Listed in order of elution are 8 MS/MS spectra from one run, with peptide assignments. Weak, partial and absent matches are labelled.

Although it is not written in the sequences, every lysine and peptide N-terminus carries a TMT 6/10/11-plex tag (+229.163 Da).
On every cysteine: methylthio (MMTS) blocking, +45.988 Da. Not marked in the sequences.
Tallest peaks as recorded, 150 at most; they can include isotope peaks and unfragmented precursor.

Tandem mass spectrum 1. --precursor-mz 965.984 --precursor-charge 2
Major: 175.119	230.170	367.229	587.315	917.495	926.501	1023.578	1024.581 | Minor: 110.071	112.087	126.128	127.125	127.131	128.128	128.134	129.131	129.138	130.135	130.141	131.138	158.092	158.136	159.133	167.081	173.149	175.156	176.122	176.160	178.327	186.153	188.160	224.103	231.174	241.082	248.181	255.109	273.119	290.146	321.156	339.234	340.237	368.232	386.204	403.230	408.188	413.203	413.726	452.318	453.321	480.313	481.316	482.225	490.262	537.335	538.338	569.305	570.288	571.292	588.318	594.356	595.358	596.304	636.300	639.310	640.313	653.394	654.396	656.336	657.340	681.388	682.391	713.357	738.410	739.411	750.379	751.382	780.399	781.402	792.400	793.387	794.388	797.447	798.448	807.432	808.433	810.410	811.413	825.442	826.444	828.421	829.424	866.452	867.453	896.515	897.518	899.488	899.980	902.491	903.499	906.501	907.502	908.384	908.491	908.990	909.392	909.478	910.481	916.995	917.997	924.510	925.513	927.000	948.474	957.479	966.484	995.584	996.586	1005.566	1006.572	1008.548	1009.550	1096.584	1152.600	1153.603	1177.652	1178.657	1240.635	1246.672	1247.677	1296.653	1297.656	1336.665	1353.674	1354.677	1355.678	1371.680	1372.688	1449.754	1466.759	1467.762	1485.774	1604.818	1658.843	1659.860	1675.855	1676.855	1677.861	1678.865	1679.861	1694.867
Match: HLGGSGSVVPGS(ph)PSLDR
Probability correct: 98%
Alternative assignments: n/a
Share of listed intensity explained: 56% | Taxon: Mus musculus | Precursor neutral mass: 1929.953 Da
Matched peaks: 175.119 [y1] | 290.146 [y2] | 403.230 [y3] | 490.262 [y4] | 587.315 [y5] | 908.384 [y8] | 367.229 [b1] | 480.313 [b2] | 537.335 [b3] | 594.356 [b4] | 681.388 [b5] | 738.410 [b6] | 825.442 [b7] | 924.510 [b8] | 1023.578 [b9] | 1177.652 [b11] | 158.092 [y1-NH3] | 273.119 [y2-NH3] | 386.204 [y3-NH3] | 569.305 [y5-H2O] | 570.288 [y5-NH3] | 656.336 [y6-H3PO4] | 713.357 [y7-H3PO4] | 810.410 [y8-H3PO4] | 909.478 [y9-H3PO4] | 1008.548 [y10-H3PO4] | 1152.600 [y12-H3PO4] | 1296.653 [y14-H3PO4] | 1353.674 [y15-H3PO4] | 1466.759 [y16-H3PO4] | 807.432 [b7-H2O] | 906.501 [b8-H2O] | 1005.566 [b9-H2O] | 1246.672 [b12-H3PO4] | 339.234 [a1] | 452.318 [a2] | 653.394 [a5] | 797.447 [a7] | 896.515 [a8] | 995.584 [a9] | 916.995 [parent-H3PO4++] | 413.203 [internal PSLD] | 110.071 [Imm-H] | 112.087 [Imm-R-NH3] | 230.170 [tag ion] | 126.128 [reporter] | 127.125 [reporter] | 127.131 [reporter] | 128.128 [reporter] | 128.134 [reporter] | 129.131 [reporter] | 129.138 [reporter] | 130.135 [reporter] | 130.141 [reporter] | 131.138 [reporter] | 176.122 [y1 M+1] | 231.174 [tag ion M+1] | 340.237 [a1 M+1] | 368.232 [b1 M+1] | 453.321 [a2 M+1] | 481.316 [b2 M+1] | 538.338 [b3 M+1] | 588.318 [y5 M+1] | 595.358 [b4 M+1] | 654.396 [a5 M+1] | 657.340 [y6-H3PO4 M+1] | 682.391 [b5 M+1] | 739.411 [b6 M+1] | 798.448 [a7 M+1] | 808.433 [b7-H2O M+1] | 811.413 [y8-H3PO4 M+1] | 826.444 [b7 M+1] | 897.518 [a8 M+1] | 907.502 [b8-H2O M+1] | 909.392 [y8 M+1] | 910.481 [y9-H3PO4 M+1] | 925.513 [b8 M+1] | 996.586 [a9 M+1] | 1006.572 [b9-H2O M+1] | 1009.550 [y10-H3PO4 M+1] | 1024.581 [b9 M+1] | 1178.657 [b11 M+1]

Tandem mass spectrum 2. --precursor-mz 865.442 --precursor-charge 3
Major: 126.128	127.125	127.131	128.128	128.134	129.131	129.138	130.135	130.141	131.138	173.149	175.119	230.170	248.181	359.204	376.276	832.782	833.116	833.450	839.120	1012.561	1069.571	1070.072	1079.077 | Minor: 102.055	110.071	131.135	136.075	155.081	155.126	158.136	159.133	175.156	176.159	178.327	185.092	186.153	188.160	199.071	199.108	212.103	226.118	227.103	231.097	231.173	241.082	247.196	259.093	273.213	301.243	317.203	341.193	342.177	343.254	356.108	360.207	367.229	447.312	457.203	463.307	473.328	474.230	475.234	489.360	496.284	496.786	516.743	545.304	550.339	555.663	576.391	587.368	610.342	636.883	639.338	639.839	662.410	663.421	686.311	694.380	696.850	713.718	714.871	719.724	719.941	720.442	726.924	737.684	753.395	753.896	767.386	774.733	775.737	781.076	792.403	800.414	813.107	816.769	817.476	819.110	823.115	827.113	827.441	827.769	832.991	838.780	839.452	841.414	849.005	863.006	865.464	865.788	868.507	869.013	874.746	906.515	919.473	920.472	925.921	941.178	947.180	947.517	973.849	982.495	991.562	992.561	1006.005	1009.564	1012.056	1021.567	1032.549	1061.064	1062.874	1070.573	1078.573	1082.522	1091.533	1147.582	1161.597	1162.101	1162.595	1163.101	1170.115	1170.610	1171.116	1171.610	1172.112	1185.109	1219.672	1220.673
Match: S(ph)GKYDLDFKSPDDPSR
Probability correct: 90%
Alternative assignments: n/a
Share of listed intensity explained: 49% | Taxon: Mus musculus | Precursor neutral mass: 2593.304 Da
Matched peaks: 175.119 [y1] | 359.204 [y3] | 474.230 [y4] | 686.311 [y6] | 639.338 [y9++] | 696.850 [y10++] | 753.395 [y11++] | 341.193 [y3-H2O] | 342.177 [y3-NH3] | 457.203 [y4-NH3] | 991.562 [b5-H3PO4] | 496.284 [b5-H3PO4++] | 1219.672 [b7-H3PO4] | 610.342 [b7-H3PO4++] | 1012.056 [b12-H3PO4++] | 1069.571 [b13-H3PO4++] | 832.782 [parent-H3PO4+++] | 136.075 [Imm-Y] | 230.170 [tag ion] | 126.128 [reporter] | 127.125 [reporter] | 127.131 [reporter] | 128.128 [reporter] | 128.134 [reporter] | 129.131 [reporter] | 129.138 [reporter] | 130.135 [reporter] | 130.141 [reporter] | 131.135 [reporter] | 131.138 [reporter] | 231.173 [tag ion M+1] | 360.207 [y3 M+1] | 475.234 [y4 M+1] | 496.786 [b5-H3PO4++ M+1] | 639.839 [y9++ M+1] | 753.896 [y11++ M+1] | 992.561 [b5-H3PO4 M+1] | 1220.673 [b7-H3PO4 M+1]

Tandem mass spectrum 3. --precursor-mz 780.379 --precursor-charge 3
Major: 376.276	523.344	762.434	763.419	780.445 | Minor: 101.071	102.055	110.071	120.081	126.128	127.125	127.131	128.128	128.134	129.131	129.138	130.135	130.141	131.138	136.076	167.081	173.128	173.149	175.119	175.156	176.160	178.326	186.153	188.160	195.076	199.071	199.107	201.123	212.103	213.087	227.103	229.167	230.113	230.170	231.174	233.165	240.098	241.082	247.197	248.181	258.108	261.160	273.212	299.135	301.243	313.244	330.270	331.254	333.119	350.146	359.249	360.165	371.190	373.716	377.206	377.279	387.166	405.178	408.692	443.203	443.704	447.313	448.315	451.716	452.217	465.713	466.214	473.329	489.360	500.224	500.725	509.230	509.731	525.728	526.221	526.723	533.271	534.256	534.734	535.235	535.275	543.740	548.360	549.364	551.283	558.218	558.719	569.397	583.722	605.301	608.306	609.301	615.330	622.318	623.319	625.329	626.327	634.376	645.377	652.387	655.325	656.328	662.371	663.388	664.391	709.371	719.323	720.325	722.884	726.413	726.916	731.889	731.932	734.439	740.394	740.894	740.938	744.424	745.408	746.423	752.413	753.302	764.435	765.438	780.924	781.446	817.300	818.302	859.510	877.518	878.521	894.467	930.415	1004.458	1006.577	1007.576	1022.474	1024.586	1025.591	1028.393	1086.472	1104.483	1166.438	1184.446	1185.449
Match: M(ox)SAS(ph)DPNSSIFLTDTAK
Probability correct: 95%
Alternative assignments: n/a
Share of listed intensity explained: 32% | Taxon: Mus musculus | Precursor neutral mass: 2338.115 Da
Matched peaks: 376.276 [y1] | 447.313 [y2] | 548.360 [y3] | 663.388 [y4] | 764.435 [y5] | 877.518 [y6] | 1024.586 [y7] | 377.206 [b1] | 535.275 [b3] | 817.300 [b5] | 1028.393 [b7] | 359.249 [y1-NH3] | 645.377 [y4-H2O] | 746.423 [y5-H2O] | 373.716 [y5-H2O++] | 859.510 [y6-H2O] | 1006.577 [y7-H2O] | 719.323 [b5-H3PO4] | 753.302 [b5-CH4SO] | 930.415 [b7-H3PO4] | 1104.483 [b9-H3PO4] | 1184.446 [b9-H2O] | 299.135 [internal PNS] | 120.081 [Imm-F] | 230.170 [tag ion] | 126.128 [reporter] | 127.125 [reporter] | 127.131 [reporter] | 128.128 [reporter] | 128.134 [reporter] | 129.131 [reporter] | 129.138 [reporter] | 130.135 [reporter] | 130.141 [reporter] | 131.138 [reporter] | 231.174 [tag ion M+1] | 377.279 [y1 M+1] | 448.315 [y2 M+1] | 549.364 [y3 M+1] | 664.391 [y4 M+1] | 720.325 [b5-H3PO4 M+1] | 765.438 [y5 M+1] | 818.302 [b5 M+1] | 878.521 [y6 M+1] | 1007.576 [y7-H2O M+1] | 1025.591 [y7 M+1] | 1185.449 [b9-H2O M+1]

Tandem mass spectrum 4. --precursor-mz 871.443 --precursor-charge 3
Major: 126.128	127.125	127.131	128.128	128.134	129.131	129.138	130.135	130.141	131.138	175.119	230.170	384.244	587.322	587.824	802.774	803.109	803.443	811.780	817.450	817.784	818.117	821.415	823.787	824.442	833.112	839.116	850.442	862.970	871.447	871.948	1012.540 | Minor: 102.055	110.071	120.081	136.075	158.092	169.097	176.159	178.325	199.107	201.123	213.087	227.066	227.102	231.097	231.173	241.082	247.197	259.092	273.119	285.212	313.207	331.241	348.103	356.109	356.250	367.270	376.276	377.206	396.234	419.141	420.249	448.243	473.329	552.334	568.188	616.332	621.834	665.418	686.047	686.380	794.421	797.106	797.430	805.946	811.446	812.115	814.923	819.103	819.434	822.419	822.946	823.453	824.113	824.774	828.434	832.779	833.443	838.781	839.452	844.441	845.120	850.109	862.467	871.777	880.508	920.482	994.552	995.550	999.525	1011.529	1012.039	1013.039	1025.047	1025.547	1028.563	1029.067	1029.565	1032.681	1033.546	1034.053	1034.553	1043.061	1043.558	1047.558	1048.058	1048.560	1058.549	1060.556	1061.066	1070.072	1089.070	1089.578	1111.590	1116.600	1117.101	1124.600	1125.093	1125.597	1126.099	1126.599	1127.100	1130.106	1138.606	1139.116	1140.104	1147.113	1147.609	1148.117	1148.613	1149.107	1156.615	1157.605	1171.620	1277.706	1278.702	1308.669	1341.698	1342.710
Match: M(ox)APALSGANLTS(ph)PRVPLSAYDR
Probability correct: 90%
Alternative assignments: n/a
Share of listed intensity explained: 31% | Taxon: Mus musculus | Precursor neutral mass: 2611.307 Da
Matched peaks: 175.119 [y1] | 821.415 [y7] | 920.482 [y8] | 587.322 [y10++] | 377.206 [b1] | 448.243 [b2] | 616.332 [b4] | 1058.549 [b9] | 158.092 [y1-NH3] | 273.119 [y2-NH3] | 1156.615 [y10-NH3] | 621.834 [y11-H3PO4++] | 384.244 [b2-CH4SO] | 552.334 [b4-CH4SO] | 665.418 [b5-CH4SO] | 880.508 [b8-CH4SO] | 994.552 [b9-CH4SO] | 1341.698 [b12-H3PO4] | 420.249 [a2] | 838.781 [parent-H3PO4+++] | 850.109 [parent-CH4SO+++] | 871.447 [parent+++] | 136.075 [Imm-Y] | 230.170 [tag ion] | 126.128 [reporter] | 127.125 [reporter] | 127.131 [reporter] | 128.128 [reporter] | 128.134 [reporter] | 129.131 [reporter] | 129.138 [reporter] | 130.135 [reporter] | 130.141 [reporter] | 131.138 [reporter] | 231.173 [tag ion M+1] | 587.824 [y10++ M+1] | 822.419 [y7 M+1] | 871.777 [parent+++ M+1] | 995.550 [b9-CH4SO M+1] | 1342.710 [b12-H3PO4 M+1]

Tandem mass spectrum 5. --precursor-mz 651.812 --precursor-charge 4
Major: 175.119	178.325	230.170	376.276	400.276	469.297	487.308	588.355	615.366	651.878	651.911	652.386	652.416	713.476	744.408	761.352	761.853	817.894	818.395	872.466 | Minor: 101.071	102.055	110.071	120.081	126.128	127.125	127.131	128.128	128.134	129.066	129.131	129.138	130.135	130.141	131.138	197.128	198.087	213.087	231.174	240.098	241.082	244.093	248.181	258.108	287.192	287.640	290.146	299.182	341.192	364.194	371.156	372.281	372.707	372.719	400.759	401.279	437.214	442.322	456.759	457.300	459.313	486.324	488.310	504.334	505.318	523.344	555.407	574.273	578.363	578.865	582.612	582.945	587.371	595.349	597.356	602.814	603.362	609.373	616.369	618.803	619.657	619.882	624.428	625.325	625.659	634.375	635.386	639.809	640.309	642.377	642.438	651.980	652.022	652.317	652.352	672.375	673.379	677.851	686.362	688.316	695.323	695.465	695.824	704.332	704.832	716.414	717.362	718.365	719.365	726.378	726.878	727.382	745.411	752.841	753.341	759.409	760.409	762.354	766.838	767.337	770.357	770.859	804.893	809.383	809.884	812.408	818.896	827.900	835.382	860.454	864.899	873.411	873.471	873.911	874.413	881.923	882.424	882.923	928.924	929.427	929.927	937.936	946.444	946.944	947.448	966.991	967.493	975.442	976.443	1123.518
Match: GLSQEQLNEFRAS(ph)FNHFDR
Probability correct: 99%
Alternative assignments: n/a
Share of listed intensity explained: 50% | Taxon: Mus musculus | Precursor neutral mass: 2603.219 Da
Matched peaks: 175.119 [y1] | 290.146 [y2] | 437.214 [y3] | 574.273 [y4] | 287.640 [y4++] | 688.316 [y5] | 835.382 [y6] | 287.192 [b1] | 400.276 [b2] | 487.308 [b3] | 615.366 [b4] | 744.408 [b5] | 872.466 [b6] | 975.442 [y8-H3PO4] | 639.809 [y10-H3PO4++] | 704.332 [y11-H3PO4++] | 761.352 [y12-H3PO4++] | 817.894 [y13-H3PO4++] | 881.923 [y14-H3PO4++] | 946.444 [y15-H3PO4++] | 469.297 [b3-H2O] | 597.356 [b4-H2O] | 966.991 [b15-H3PO4++] | 372.281 [a2] | 459.313 [a3] | 587.371 [a4] | 716.414 [a5] | 240.098 [internal QE-H2O] | 244.093 [internal NE] | 258.108 [internal QE] | 101.071 [Imm-Q] | 102.055 [Imm-E] | 110.071 [Imm-H] | 120.081 [Imm-F] | 230.170 [tag ion] | 126.128 [reporter] | 127.125 [reporter] | 127.131 [reporter] | 128.128 [reporter] | 128.134 [reporter] | 129.131 [reporter] | 129.138 [reporter] | 130.135 [reporter] | 130.141 [reporter] | 131.138 [reporter] | 231.174 [tag ion M+1] | 401.279 [b2 M+1] | 488.310 [b3 M+1] | 616.369 [b4 M+1] | 640.309 [y10-H3PO4++ M+1] | 704.832 [y11-H3PO4++ M+1] | 745.411 [b5 M+1] | 761.853 [y12-H3PO4++ M+1] | 762.354 [y12-H3PO4++ M+2] | 818.395 [y13-H3PO4++ M+1] | 818.896 [y13-H3PO4++ M+2] | 873.471 [b6 M+1] | 882.424 [y14-H3PO4++ M+1] | 882.923 [y14-H3PO4++ M+2] | 946.944 [y15-H3PO4++ M+1] | 947.448 [y15-H3PO4++ M+2] | 967.493 [b15-H3PO4++ M+1] | 976.443 [y8-H3PO4 M+1]

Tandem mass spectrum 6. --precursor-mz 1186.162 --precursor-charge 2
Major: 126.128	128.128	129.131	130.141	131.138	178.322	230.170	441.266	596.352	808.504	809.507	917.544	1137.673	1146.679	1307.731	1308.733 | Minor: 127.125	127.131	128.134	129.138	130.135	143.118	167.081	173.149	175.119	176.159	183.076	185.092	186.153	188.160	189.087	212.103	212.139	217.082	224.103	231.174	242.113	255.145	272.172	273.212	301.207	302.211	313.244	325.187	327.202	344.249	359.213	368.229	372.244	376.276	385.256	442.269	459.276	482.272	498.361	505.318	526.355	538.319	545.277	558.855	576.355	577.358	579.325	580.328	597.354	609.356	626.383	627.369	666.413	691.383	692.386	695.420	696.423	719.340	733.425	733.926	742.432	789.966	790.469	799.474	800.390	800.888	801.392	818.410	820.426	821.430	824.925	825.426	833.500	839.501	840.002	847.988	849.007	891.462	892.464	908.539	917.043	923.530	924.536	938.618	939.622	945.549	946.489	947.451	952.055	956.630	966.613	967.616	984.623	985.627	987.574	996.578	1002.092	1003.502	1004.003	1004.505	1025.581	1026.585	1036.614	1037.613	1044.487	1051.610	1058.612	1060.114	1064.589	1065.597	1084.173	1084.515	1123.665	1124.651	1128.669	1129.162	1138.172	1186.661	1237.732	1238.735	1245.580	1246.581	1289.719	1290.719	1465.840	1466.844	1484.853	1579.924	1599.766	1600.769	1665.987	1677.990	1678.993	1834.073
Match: AAS(ph)PAKPSSLDLVPNLPR
Probability correct: 99%
Alternative assignments: n/a
Share of listed intensity explained: 51% | Taxon: Mus musculus | Precursor neutral mass: 2370.309 Da
Matched peaks: 175.119 [y1] | 272.172 [y2] | 385.256 [y3] | 596.352 [y5] | 695.420 [y6] | 808.504 [y7] | 923.530 [y8] | 1036.614 [y9] | 1307.731 [y12] | 917.043 [y15++] | 301.207 [b1] | 372.244 [b2] | 1064.589 [b6] | 255.145 [y2-NH3] | 368.229 [y3-NH3] | 482.272 [y4-NH3] | 579.325 [y5-NH3] | 1289.719 [y12-H2O] | 908.539 [y15-NH3++] | 441.266 [b3-H3PO4] | 538.319 [b4-H3PO4] | 609.356 [b5-H3PO4] | 966.613 [b6-H3PO4] | 1237.732 [b9-H3PO4] | 1465.840 [b11-H3PO4] | 733.425 [b11-H3PO4++] | 789.966 [b12-H3PO4++] | 1677.990 [b13-H3PO4] | 839.501 [b13-H3PO4++] | 273.212 [a1] | 344.249 [a2] | 325.187 [internal PNL] | 526.355 [internal PAK] | 230.170 [tag ion] | 126.128 [reporter] | 127.125 [reporter] | 127.131 [reporter] | 128.128 [reporter] | 128.134 [reporter] | 129.131 [reporter] | 129.138 [reporter] | 130.135 [reporter] | 130.141 [reporter] | 131.138 [reporter] | 231.174 [tag ion M+1] | 302.211 [b1 M+1] | 442.269 [b3-H3PO4 M+1] | 580.328 [y5-NH3 M+1] | 597.354 [y5 M+1] | 696.423 [y6 M+1] | 733.926 [b11-H3PO4++ M+1] | 790.469 [b12-H3PO4++ M+1] | 809.507 [y7 M+1] | 924.536 [y8 M+1] | 967.616 [b6-H3PO4 M+1] | 1037.613 [y9 M+1] | 1065.597 [b6 M+1] | 1238.735 [b9-H3PO4 M+1] | 1308.733 [y12 M+1] | 1466.844 [b11-H3PO4 M+1] | 1678.993 [b13-H3PO4 M+1]

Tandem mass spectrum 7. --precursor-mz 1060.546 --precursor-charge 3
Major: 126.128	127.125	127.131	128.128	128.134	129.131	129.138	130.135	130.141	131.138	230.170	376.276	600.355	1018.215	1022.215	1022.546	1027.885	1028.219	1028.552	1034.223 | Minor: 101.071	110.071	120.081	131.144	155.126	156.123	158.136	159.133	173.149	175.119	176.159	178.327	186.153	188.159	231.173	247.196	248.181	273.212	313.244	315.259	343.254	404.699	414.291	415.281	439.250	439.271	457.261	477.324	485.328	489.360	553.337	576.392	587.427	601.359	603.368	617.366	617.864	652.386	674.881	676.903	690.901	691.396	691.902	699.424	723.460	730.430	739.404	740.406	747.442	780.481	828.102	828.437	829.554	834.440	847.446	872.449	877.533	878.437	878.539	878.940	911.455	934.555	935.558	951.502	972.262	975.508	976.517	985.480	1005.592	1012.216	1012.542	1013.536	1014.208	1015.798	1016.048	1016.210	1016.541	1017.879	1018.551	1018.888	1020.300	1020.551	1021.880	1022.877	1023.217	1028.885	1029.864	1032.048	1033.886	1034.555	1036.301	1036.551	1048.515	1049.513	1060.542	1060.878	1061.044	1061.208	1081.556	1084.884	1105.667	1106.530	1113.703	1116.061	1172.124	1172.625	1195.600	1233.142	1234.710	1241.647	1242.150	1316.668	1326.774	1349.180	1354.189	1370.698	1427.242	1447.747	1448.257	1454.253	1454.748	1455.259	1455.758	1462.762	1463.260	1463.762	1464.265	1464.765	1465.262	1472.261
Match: LAADVGKGS(ph)SQREFNGLGDCLTK
Probability correct: 50%
Alternative assignments: LAADVGKGSS(ph)QREFNGLGDCLTK (prob. 50%)
The site of the modification is ambiguous.
Taxon: Mus musculus | Precursor neutral mass: 3178.616 Da
Matched peaks (best match): 376.276 [y1] | 477.324 [y2] | 739.404 [y4] | 911.455 [y6] | 1081.556 [y8] | 1195.600 [y9] | 878.437 [y13++] | 343.254 [b1] | 414.291 [b2] | 485.328 [b3] | 600.355 [b4] | 699.424 [b5] | 1113.703 [b7] | 1241.647 [y19-H3PO4++] | 1326.774 [b10-H3PO4] | 1172.124 [b19-H3PO4++] | 315.259 [a1] | 1027.885 [parent-H3PO4+++] | 1060.542 [parent+++] | 101.071 [Imm-Q] | 120.081 [Imm-F] | 230.170 [tag ion] | 126.128 [reporter] | 127.125 [reporter] | 127.131 [reporter] | 128.128 [reporter] | 128.134 [reporter] | 129.131 [reporter] | 129.138 [reporter] | 130.135 [reporter] | 130.141 [reporter] | 131.138 [reporter] | 131.144 [reporter] | 231.173 [tag ion M+1] | 601.359 [b4 M+1] | 740.406 [y4 M+1] | 878.940 [y13++ M+1] | 1060.878 [parent+++ M+1] | 1061.208 [parent+++ M+2] | 1172.625 [b19-H3PO4++ M+1] | 1242.150 [y19-H3PO4++ M+1]

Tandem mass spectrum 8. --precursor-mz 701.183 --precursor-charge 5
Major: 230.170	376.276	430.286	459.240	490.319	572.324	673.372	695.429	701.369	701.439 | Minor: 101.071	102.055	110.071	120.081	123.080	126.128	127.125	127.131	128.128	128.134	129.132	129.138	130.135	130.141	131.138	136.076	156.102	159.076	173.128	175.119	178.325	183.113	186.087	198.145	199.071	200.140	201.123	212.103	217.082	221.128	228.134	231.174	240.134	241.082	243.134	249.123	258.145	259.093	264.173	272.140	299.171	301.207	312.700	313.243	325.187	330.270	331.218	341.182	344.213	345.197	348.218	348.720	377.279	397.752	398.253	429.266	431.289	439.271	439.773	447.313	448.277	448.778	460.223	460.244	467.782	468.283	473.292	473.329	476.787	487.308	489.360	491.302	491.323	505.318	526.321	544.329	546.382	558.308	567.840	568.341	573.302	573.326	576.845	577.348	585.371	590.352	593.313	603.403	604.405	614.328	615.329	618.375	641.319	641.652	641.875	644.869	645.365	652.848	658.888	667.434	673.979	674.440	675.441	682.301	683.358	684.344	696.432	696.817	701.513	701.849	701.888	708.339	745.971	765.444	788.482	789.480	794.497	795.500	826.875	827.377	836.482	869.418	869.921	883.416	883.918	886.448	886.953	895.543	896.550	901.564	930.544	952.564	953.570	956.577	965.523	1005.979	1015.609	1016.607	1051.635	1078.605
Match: TVPPAVTGVTFLSGGQSEEEASINLNAINK
Probability correct: 90%
Alternative assignments: n/a
Share of listed intensity explained: 36% | Taxon: Mus musculus | Precursor neutral mass: 3500.879 Da
Matched peaks: 376.276 [y1] | 490.319 [y2] | 603.403 [y3] | 674.440 [y4] | 788.482 [y5] | 901.564 [y6] | 1015.609 [y7] | 615.329 [y28^5] | 331.218 [b1] | 430.286 [b2] | 695.429 [b5] | 794.497 [b6] | 895.543 [b7] | 952.564 [b8] | 1051.635 [b9] | 473.292 [y2-NH3] | 667.434 [a5] | 240.134 [internal VTG-H2O] | 258.145 [internal VTG] | 299.171 [internal LNA] | 101.071 [Imm-Q] | 102.055 [Imm-E] | 120.081 [Imm-F] | 230.170 [tag ion] | 126.128 [reporter] | 127.125 [reporter] | 127.131 [reporter] | 128.128 [reporter] | 128.134 [reporter] | 129.132 [reporter] | 129.138 [reporter] | 130.135 [reporter] | 130.141 [reporter] | 131.138 [reporter] | 231.174 [tag ion M+1] | 377.279 [y1 M+1] | 431.289 [b2 M+1] | 491.323 [y2 M+1] | 604.405 [y3 M+1] | 675.441 [y4 M+1] | 696.432 [b5 M+1] | 789.480 [y5 M+1] | 795.500 [b6 M+1] | 896.550 [b7 M+1] | 953.570 [b8 M+1] | 1016.607 [y7 M+1]

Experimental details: The sample was taken from Mus musculus. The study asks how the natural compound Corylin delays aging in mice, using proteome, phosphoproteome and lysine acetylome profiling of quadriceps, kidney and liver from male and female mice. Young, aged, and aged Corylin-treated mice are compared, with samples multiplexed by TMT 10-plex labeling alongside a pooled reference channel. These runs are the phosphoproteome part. The sample: strain: C57BL/6J; material: quadriceps muscle; extract: TiO2 phosphopeptide enrichment (acetyl-lysine flow-through); sex: male; mixed groups: young, aged, aged + Corylin, pooled reference. Proteins were subjected to digestion with trypsin. Data were collected on Orbitrap Fusion Lumos.